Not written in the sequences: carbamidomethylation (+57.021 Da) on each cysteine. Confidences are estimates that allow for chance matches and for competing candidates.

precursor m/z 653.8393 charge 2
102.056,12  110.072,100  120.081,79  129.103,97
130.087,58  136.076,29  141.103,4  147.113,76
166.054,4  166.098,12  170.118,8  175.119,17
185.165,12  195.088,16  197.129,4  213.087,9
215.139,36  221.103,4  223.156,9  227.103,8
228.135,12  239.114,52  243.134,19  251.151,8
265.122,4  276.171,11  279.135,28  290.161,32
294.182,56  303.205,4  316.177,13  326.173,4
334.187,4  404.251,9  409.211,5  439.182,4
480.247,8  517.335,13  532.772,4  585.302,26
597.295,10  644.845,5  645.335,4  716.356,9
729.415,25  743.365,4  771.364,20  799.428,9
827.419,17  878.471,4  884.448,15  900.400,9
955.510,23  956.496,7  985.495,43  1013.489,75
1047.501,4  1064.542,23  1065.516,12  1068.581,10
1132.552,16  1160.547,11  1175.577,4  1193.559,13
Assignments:
y1-H2O 129.103
Imm-F 120.081
y1 147.113
b9 1013.489
y1-NH3 130.087
y2 294.182
a9 985.495
a2 215.139
b5 585.302
y9 1064.542
b2 243.134
b7 827.419
b8 884.448
Imm-E 102.056
y2-H2O 276.171
b10 1160.547
y10++ 597.295
a7 799.428
y4 480.247
y9++ 532.772
y9-NH3 1047.501
y7 878.471
y10-H2O 1175.577
First choice: IEADRLEGEFK
Conf.: 99%
Modified residues: none | Elemental formula: C57H91N15O20 | Calculated mass: 1305.6565 Da | Error: +5.8 ppm | Bond coverage: 8 of 10 | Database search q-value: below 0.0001 | Source protein: Sidoreflexin (NCU00227, Q7RZY4) | Residues whose order the peaks leave open: A3-D4, L6-E7

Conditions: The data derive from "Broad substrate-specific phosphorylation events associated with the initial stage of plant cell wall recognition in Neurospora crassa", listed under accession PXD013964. The sample originates from Neurospora crassa. Conditions of this sample: strain: FGSC 2489; genotype: wild type; medium: Vogel's salts, pre-grown on 2% sucrose; treatment: D-galacturonic acid + L-rhamnose; dose: 1 mM each; time: 2 minute. Proteins were subjected to digestion with trypsin. The mass spectrometer used for acquisition was Q Exactive.